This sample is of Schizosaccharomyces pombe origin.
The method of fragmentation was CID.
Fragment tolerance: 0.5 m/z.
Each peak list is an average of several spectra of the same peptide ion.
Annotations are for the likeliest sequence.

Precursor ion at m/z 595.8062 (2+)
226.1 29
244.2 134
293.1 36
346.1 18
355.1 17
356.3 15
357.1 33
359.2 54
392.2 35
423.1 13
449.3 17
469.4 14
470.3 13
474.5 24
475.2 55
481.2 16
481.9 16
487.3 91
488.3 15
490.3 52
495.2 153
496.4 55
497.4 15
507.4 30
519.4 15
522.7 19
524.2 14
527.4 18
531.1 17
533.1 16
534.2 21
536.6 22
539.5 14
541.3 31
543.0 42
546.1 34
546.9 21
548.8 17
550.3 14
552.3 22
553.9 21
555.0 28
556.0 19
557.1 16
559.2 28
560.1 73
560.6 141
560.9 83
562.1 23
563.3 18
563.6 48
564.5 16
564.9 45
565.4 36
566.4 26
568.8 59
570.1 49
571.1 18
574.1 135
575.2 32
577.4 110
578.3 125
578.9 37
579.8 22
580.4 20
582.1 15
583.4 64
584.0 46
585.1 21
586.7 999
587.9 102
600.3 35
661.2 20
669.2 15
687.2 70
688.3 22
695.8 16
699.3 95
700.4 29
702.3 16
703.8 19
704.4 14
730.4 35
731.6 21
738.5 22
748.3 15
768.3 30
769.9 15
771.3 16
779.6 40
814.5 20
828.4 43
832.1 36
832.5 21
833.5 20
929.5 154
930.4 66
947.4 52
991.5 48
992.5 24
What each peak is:
- y2+, 244.2
- y3+, 359.2
- y4+, 487.3
- y5+, 600.3
- y6+, 699.3
- y7+, 828.4
- y8+, 991.5
- b7+, 832.5
- b8+, 947.4
- y5-NH3+, 583.4
- b4-NH3+, 475.2
- b5-NH3+, 574.1
- b7-H2O+, 814.5
- b8-H2O+, 929.5
- p-H2O++, 586.7
- y4+ isotope, 488.3
- b5-NH3+ isotope, 575.2
- y6+ isotope, 700.4
- y8+ isotope, 992.5
Top hit: QAYEVLQDPK, probability 99%
Theoretical neutral mass: 1189.5979 Da
Backbone bonds with an ion: 7 of 9
Source protein: DnaJ homolog 1, mitochondrial (mdj1, P87239)
Protein positions: 132-141
Stretches of unproven order: Q1-A2, P9-K10